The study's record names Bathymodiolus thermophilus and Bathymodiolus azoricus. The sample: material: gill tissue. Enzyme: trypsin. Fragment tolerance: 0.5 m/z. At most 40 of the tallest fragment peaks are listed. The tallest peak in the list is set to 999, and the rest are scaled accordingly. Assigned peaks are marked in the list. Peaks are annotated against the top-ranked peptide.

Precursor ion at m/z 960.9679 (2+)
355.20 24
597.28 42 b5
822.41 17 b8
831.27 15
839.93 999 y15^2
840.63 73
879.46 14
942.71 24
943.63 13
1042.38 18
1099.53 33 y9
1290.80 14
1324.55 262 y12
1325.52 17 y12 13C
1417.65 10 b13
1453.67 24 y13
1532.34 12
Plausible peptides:
* IEPQEPGAGYEFVDEIK (99%)
Modifications: none
Elemental formula: C87H129N19O30
Mass error: +3.1 ppm
Explained intensity: 87%
Backbone bonds with an ion: 5 of 16
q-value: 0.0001
Residues the ladder does not order: I1-E2, P3-Q4, P6-A8, G9-V13, D14-K17